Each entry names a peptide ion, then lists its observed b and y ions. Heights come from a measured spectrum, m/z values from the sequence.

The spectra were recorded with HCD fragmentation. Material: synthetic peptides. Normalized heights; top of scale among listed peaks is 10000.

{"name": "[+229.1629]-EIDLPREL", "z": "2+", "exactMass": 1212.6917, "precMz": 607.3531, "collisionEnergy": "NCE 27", "m_z": [359.213, 417.246, 472.297, 477.285, 514.298, 541.806, 587.324, 627.382, 700.408, 742.409, 855.493], "h": [700, 100, 300, 1300, 900, 1100, 10000, 9600, 1600, 300, 400], "annotation": ["b1", "y3", "b2", "b6^2", "y4", "b7^2", "b3", "y5", "b4", "y6", "y7"]}

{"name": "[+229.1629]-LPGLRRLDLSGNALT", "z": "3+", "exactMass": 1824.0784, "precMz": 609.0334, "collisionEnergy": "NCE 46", "m_z": [120.066, 233.150, 343.254, 383.760, 440.307, 461.811, 497.328, 518.353, 575.867, 610.413, 632.409, 675.925, 704.435, 761.457, 796.975], "h": [2795, 968, 10000, 537, 323, 968, 1613, 860, 4192, 860, 215, 537, 1398, 4730, 323], "annotation": ["y1", "y2", "b1", "b5^2", "b2", "b6^2", "b3", "b7^2", "b8^2", "b4", "b9^2", "b10^2", "b11^2", "b12^2", "b13^2"]}

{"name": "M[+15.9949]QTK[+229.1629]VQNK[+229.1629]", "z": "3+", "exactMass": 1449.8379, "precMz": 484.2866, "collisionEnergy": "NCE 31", "m_z": [276.101, 367.707, 376.276, 417.241, 481.271, 490.319, 537.855, 588.379, 618.377, 717.446], "h": [2000, 3999, 10000, 1000, 1000, 8999, 5000, 8999, 7998, 3999], "annotation": ["b2", "b4^2", "y1", "b5^2", "b6^2", "y2", "y5^2", "y6^2", "y3", "y4"]}

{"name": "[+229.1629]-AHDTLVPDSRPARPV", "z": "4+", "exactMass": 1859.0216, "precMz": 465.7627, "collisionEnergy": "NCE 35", "m_z": [118.086, 215.139, 219.637, 270.169, 277.150, 301.207, 327.674, 332.186, 384.216, 391.735, 433.750, 438.266, 442.277, 449.249, 497.775, 539.330, 547.309, 553.293, 603.851, 654.341, 711.889, 767.425, 866.493], "h": [100, 900, 1899, 300, 2300, 1000, 4600, 600, 700, 10000, 100, 900, 200, 600, 4800, 1700, 1700, 900, 1400, 1600, 300, 800, 200], "annotation": ["y1", "y2", "b2^2", "y5^2", "b3^2", "b1", "b4^2", "y9^3", "b5^2", "y7^2", "b6^2", "b2", "y4", "y8^2", "y9^2", "y5", "y10^2", "b3", "y11^2", "b4", "y13^2", "b5", "b6"]}

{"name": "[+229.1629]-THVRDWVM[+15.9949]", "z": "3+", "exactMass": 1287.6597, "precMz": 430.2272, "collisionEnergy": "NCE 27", "m_z": [166.053, 234.642, 265.122, 331.218, 362.227, 419.740, 468.277, 512.780, 562.314, 567.345, 722.329, 821.397, 838.473, 1024.553], "h": [4199, 300, 300, 200, 300, 5898, 500, 9600, 10000, 100, 300, 200, 100, 400], "annotation": ["y1", "b2^2", "y2", "b1", "b4^2", "b5^2", "b2", "b6^2", "b7^2", "b3", "y5", "y6", "b5", "b6"]}

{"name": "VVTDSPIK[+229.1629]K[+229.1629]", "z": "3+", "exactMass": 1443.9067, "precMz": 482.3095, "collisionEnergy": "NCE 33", "m_z": [199.144, 300.192, 367.270, 376.276, 423.812, 472.339, 515.855, 573.368, 623.892, 673.426], "h": [1400, 200, 500, 800, 400, 3601, 5000, 2200, 10000, 700], "annotation": ["b2", "b3", "y2^2", "y1", "y3^2", "y4^2", "y5^2", "y6^2", "y7^2", "y8^2"]}

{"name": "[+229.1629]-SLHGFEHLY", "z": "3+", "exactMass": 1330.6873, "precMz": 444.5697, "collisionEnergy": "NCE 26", "m_z": [182.081, 284.176, 295.165, 312.687, 317.202, 386.221, 430.286, 432.224, 450.742, 519.272, 561.267, 567.345, 575.814, 624.367, 708.335, 765.357, 771.435, 900.478], "h": [1200, 1200, 1100, 800, 500, 500, 3601, 300, 3999, 10000, 200, 600, 600, 300, 200, 1500, 900, 4500], "annotation": ["y1", "b3^2", "y2", "b4^2", "b1", "b5^2", "b2", "y3", "b6^2", "b7^2", "y4", "b3", "b8^2", "b4", "y5", "y6", "b5", "b6"]}

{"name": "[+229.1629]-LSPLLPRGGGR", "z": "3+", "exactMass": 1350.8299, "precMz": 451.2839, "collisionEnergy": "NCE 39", "m_z": [175.119, 289.162, 300.172, 343.254, 346.183, 356.714, 430.286, 461.783, 505.299, 527.339, 640.423, 712.421, 753.507, 922.558], "h": [1801, 300, 1400, 2400, 2900, 500, 10000, 2500, 2900, 500, 6401, 200, 800, 200], "annotation": ["y1", "y3", "y6^2", "b1", "y4", "y7^2", "b2", "y9^2", "y10^2", "b3", "b4", "y7", "b5", "y9"]}

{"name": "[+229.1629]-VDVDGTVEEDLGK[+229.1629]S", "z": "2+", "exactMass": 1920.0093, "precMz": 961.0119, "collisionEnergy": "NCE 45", "m_z": [329.239, 444.266, 463.308, 520.329, 543.334, 633.413, 658.361, 715.382, 748.440, 816.430, 877.483, 915.498, 1044.541, 1288.611], "h": [3101, 10000, 800, 1400, 900, 1300, 3000, 900, 300, 800, 100, 200, 200, 200], "annotation": ["b1", "b2", "y2", "y3", "b3", "y4", "b4", "b5", "y5", "b6", "y6", "b7", "b8", "b10"]}

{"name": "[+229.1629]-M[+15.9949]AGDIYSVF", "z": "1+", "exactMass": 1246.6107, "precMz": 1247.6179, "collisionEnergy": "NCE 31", "m_z": [377.206, 448.243, 505.264, 515.250, 620.291, 733.375, 896.439, 983.471, 1082.539], "h": [2600, 1200, 700, 200, 10000, 4399, 4399, 4299, 1600], "annotation": ["b1", "b2", "b3", "y4", "b4", "b5", "b6", "b7", "b8"]}

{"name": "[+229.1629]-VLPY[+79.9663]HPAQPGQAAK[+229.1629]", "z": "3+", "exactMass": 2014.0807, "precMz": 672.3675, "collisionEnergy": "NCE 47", "m_z": [329.239, 376.276, 442.323, 447.313, 460.236, 508.762, 518.350, 539.375, 544.281, 646.409, 703.430, 782.405, 800.483, 919.464], "h": [6602, 4500, 10000, 3301, 2600, 200, 2000, 900, 200, 300, 1400, 2400, 2100, 700], "annotation": ["b1", "y1", "b2", "y2", "b5^2", "b6^2", "y3", "b3", "b7^2", "y4", "y5", "b4", "y6", "b5"]}